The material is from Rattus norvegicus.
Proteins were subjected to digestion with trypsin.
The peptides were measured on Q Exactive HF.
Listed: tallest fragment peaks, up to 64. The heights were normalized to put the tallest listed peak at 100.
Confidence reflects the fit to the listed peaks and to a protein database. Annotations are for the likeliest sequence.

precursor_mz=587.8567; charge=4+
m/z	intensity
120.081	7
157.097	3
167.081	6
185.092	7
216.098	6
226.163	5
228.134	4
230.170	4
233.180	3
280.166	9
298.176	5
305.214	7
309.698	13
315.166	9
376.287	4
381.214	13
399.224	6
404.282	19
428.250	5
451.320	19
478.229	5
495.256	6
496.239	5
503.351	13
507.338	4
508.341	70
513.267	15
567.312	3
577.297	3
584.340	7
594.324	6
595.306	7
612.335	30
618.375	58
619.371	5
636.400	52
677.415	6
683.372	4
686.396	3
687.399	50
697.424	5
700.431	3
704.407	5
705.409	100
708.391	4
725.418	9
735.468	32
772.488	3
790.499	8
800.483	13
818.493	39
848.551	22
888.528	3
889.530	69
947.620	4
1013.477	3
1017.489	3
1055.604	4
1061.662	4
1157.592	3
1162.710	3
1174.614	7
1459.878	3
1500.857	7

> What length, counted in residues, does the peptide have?
Peptide length = 17 residues.

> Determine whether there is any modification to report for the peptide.
Affirmative: a TMTpro tag on the N-terminus and a TMTpro tag on K17.

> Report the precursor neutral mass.
Mass (neutral) 2347.398 Da, computed as (m/z − 1.00728) × 4.

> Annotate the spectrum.
internal-PS-CO: 157.097
internal-PS-H2O: 167.081
internal-PS: 185.092
internal-TN: 216.098
y1^2: 226.163
internal-VQ: 228.134
internal-PSI-H2O: 280.166
internal-PSI: 298.176
whole tag: 305.214
internal-TNV: 315.166
a1: 376.287
internal-PSIT: 399.224
b1: 404.282
internal-ITNV: 428.250
y1: 451.320
b2: 503.351
y2: 508.341
internal-PSITN: 513.267
internal-PSITNV: 612.335
b3: 618.375
y3-NH3: 619.371
y3: 636.400
a4: 677.415
b4-H2O: 687.399
b4: 705.409
y4: 735.468
a5: 790.499
b5-H2O: 800.483
b5: 818.493
y5: 848.551
b6: 889.530
y6: 947.620
b8-H2O: 1055.604
y7: 1061.662
y8: 1162.710
y11: 1459.878
b12: 1500.857

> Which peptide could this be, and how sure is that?
- [TMTpro]-VVDSLAPSITNVLVQGK[TMTpro] 99%

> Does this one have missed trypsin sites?
The peptide contains none.

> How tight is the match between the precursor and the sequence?
The error is +0.2 ppm, given a calculated m/z of 587.8566.

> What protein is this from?
Phosphorylase b kinase regulatory subunit (Phkb, Q5RKH5), residues 792 to 808.

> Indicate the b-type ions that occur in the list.
b1, b2, b3, b4, b5, b6 and b12.